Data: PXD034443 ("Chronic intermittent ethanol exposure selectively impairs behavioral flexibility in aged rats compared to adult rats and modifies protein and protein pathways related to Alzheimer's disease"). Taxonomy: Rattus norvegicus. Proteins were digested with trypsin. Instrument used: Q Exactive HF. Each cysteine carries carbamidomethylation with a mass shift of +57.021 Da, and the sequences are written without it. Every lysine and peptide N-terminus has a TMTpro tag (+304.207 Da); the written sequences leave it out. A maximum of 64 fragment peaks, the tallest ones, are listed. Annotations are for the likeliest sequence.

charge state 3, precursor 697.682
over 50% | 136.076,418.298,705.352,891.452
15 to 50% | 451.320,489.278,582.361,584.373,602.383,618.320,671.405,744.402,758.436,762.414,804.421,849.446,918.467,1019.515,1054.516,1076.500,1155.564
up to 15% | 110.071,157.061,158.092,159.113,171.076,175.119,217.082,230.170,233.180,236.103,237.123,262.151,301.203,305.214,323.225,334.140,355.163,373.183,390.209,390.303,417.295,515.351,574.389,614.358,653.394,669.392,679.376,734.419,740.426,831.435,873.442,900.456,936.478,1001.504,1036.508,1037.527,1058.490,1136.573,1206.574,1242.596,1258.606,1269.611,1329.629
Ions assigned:
- immonium Y, 136.076
- y1-NH3, 158.092
- y1, 175.119
- internal SE, 217.082
- y2, 262.151
- tag ion, 305.214
- y3-NH3, 373.183
- y3, 390.209
- a1, 390.303
- b1, 418.298
- y4, 489.278
- b2, 515.351
- a3, 574.389
- b3-H2O, 584.373
- b3, 602.383
- y5, 618.320
- y6, 705.352
- a4, 734.419
- b4-H2O, 744.402
- b4, 762.414
- y7, 804.421
- b5-H2O, 831.435
- b5, 849.446
- y8-H2O, 873.442
- y8, 891.452
- b6-H2O, 918.467
- b6, 936.478
- b7-H2O, 1019.515
- y9-H2O, 1036.508
- b7, 1037.527
- y9, 1054.516
- y10, 1155.564
- y11, 1242.596
- b9-H2O, 1269.611
- y12, 1329.629
Sequence: LPSCSSTYSVSEVQSR
Conf.: almost certain, 99%
Theoretical neutral mass: 2090.0275 Da
Cleavages seen: 15 of 15
Source protein: Isoform 4 of Gephyrin (Gphn, Q03555-5)
Location: 304-319
Species: Rattus norvegicus